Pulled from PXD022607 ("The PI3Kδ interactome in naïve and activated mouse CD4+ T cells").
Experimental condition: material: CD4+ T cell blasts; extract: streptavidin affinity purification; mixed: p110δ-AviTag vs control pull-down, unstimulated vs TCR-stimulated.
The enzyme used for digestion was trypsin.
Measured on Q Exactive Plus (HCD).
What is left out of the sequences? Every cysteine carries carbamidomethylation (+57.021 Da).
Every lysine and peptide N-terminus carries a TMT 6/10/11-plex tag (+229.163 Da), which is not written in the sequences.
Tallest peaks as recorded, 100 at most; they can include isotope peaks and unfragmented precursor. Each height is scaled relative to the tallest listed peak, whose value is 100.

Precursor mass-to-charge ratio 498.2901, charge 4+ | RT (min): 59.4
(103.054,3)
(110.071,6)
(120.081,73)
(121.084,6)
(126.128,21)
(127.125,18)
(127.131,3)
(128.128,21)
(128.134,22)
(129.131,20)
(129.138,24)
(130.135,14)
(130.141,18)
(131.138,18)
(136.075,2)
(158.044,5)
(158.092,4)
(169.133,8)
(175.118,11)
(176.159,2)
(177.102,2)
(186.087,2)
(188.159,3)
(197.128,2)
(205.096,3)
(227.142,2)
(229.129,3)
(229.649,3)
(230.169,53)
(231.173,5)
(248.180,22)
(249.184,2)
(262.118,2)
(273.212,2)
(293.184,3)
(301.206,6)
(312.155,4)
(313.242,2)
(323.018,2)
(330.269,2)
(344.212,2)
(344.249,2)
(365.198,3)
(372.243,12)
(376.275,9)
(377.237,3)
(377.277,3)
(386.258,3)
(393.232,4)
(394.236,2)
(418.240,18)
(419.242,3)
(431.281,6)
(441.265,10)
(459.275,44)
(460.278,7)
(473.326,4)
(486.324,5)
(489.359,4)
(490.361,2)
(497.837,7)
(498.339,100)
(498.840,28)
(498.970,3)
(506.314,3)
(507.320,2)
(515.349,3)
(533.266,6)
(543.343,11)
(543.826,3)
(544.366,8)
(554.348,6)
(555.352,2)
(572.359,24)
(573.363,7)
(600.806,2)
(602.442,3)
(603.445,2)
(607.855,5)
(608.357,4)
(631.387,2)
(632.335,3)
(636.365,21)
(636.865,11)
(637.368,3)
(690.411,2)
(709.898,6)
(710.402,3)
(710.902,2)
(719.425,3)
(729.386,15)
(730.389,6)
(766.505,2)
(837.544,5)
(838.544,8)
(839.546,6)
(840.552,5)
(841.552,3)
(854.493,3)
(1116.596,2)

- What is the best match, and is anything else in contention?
  AASIFGGAKPVDTAAR [secure, 99%]

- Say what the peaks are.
  - Imm-F, 120.081
- cleaved tag, 230.169
- b3, 459.275
- b4, 572.359
- reporter, 129.138
- reporter, 128.134
- reporter, 128.128
- y11²⁺, 636.365
- reporter, 126.128
- reporter, 129.131
- y4, 418.240
- reporter, 127.125
- reporter, 130.141
- reporter, 131.138
- y7, 729.386
- reporter, 130.135
- b2, 372.243
- y11²⁺ iso1, 636.865
- y1, 175.118
- internal GGAK, 543.343
- b3-H2O, 441.265
- a4, 544.366
- internal PV-CO, 169.133
- b4 iso1, 573.363
- b3 iso1, 460.278
- b4-H2O, 554.348
- a3, 431.281
- y5, 533.266
- y12²⁺, 709.898
- y7 iso1, 730.389
- b1, 301.206
- Imm-F iso1, 121.084
- cleaved tag iso1, 231.173
- y10²⁺, 607.855
- internal GAK, 486.324
- y1-NH3, 158.092
- y10²⁺ iso1, 608.357
- internal PVD, 312.155
- y4 iso1, 419.242
- y2-NH3, 229.129
- y11²⁺ iso2, 637.368
- y7²⁺, 365.198
- reporter, 127.131
- internal FG, 205.096
- y8²⁺, 543.826
- b5, 719.425
- y12²⁺ iso1, 710.402
- y6, 632.335
- b9²⁺, 631.387
- internal PV, 197.128
- internal FG-CO, 177.102
- y12²⁺ iso2, 710.902
- a2, 344.249
- internal FGG, 262.118
- internal GGA, 186.087
- b4-H2O iso1, 555.352
- a1, 273.212

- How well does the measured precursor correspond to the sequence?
  -5.0 ppm, based on a calculated m/z of 498.2926.

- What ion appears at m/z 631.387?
  mz=631.387; ion=b9²⁺; description=the first 9 residues (AASIFGGAK), charge 2+

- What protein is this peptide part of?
  Eukaryotic translation initiation factor 4B (Eif4b, Q8BGD9), residues 357 to 372.

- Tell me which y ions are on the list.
  y1, y4, y5, y6, y7, y8, y10, y11 and y12.